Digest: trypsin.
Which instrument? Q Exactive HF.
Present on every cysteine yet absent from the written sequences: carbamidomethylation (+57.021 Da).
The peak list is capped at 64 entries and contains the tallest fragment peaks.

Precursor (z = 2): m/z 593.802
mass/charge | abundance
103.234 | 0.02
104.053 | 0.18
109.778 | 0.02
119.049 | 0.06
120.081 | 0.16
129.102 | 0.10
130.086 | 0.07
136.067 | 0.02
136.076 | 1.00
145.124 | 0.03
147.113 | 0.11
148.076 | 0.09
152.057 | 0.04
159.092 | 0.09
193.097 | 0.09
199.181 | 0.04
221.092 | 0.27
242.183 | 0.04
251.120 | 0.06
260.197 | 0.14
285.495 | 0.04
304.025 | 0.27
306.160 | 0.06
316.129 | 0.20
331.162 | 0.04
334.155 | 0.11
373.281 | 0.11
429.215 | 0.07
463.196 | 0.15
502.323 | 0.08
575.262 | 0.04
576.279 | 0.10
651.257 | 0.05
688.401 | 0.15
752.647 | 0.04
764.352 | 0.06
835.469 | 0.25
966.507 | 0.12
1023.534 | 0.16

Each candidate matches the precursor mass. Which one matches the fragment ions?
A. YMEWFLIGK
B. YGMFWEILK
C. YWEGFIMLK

Chosen: B (YGMFWEILK). The b and y ions that match come to 2 for A, 9 for B and 3 for C.

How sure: 99%
Explained peaks: 136.076 = imm(Y), 221.092 = b2, 835.469 = y6, 316.129 = internal WE, 104.053 = imm(M), 120.081 = imm(F), 1023.534 = y8, 463.196 = internal FWE, 688.401 = y5, 260.197 = y2, 966.507 = y7, 147.113 = y1, 373.281 = y3, 334.155 = internal FW, 129.102 = y1-H2O, 576.279 = internal FWEI, 193.097 = a2, 159.092 = imm(W), 502.323 = y4, 130.086 = y1-NH3, 429.215 = internal WEI, 306.160 = internal FW-CO